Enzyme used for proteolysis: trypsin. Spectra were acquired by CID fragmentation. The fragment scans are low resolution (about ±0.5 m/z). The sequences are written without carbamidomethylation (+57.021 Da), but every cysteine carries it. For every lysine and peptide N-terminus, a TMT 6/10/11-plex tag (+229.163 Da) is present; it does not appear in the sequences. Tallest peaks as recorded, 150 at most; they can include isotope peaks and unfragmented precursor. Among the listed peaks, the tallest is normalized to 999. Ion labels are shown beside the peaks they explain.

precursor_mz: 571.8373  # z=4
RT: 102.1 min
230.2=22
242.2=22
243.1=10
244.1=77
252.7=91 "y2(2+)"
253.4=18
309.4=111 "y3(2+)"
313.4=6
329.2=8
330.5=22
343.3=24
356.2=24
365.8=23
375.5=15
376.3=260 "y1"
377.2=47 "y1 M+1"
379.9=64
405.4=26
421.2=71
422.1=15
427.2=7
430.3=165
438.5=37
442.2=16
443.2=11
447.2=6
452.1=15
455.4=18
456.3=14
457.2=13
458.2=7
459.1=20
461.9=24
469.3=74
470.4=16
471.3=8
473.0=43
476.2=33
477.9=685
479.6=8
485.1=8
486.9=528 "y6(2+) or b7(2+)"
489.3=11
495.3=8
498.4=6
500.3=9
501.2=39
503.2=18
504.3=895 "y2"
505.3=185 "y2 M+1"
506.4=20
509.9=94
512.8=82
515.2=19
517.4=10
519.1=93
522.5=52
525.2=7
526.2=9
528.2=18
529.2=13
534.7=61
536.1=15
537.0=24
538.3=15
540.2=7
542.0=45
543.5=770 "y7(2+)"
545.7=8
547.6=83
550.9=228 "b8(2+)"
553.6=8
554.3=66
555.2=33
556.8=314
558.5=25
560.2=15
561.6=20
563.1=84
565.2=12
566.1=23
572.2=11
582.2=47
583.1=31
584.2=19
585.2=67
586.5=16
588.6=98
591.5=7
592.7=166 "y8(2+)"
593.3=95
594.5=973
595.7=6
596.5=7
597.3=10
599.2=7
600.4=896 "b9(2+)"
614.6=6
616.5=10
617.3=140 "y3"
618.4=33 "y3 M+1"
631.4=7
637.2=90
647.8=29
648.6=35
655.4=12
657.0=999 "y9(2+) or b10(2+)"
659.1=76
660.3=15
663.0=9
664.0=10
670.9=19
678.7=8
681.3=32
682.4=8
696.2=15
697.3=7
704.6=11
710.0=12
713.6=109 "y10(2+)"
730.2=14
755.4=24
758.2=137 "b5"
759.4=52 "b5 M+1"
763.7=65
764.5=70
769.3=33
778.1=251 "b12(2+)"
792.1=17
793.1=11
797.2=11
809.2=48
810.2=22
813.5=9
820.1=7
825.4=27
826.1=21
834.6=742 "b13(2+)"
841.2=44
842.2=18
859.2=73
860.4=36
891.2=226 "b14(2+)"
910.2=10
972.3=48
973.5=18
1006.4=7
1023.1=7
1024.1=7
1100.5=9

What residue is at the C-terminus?
Lysine [K].

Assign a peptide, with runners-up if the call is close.
ENDAVTIQVLNQLIQK
Conf.: near certain, 99%
Other contenders: -

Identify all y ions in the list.
y1, y2, y3, y7, y8 and y10.